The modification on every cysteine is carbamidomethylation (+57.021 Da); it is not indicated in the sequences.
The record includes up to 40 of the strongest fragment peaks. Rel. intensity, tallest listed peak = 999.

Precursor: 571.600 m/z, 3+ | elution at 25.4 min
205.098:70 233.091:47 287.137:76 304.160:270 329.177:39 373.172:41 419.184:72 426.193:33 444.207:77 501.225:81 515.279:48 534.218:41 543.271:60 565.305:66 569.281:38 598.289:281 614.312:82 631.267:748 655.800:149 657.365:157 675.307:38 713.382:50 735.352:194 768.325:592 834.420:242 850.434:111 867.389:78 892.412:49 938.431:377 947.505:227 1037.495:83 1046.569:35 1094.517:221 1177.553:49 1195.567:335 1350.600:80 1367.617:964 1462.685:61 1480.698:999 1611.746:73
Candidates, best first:
- TMLGDTGVAVHPDDER	99%
Matched intensity: 78%
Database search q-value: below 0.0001
Species: Caulobacter vibrioides
Neutral mass: 1711.778 Da
Labelled peaks:
205.098	a2
233.091	b2
287.137	y2-NH3
304.160	y2
373.172	DTGV internal
419.184	y3
534.218	y4
598.289	y11++
631.267	y5
655.800	y12++
675.307	y13-H2O++
768.325	y6
867.389	y7
938.431	y8
1037.495	y9
1094.517	y10
1177.553	y11-H2O
1195.567	y11
1350.600	y13-NH3
1367.617	y13
1462.685	y14-H2O
1480.698	y14
1611.746	y15

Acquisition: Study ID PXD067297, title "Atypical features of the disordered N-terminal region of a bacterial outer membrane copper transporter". Material from Caulobacter vibrioides NA1000 was analysed. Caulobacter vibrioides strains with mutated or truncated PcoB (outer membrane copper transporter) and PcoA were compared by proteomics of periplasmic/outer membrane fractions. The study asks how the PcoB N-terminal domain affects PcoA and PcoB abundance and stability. Sample details: strain: NA1000; medium: PYE. Digest: trypsin. Source instrument: timsTOF Pro.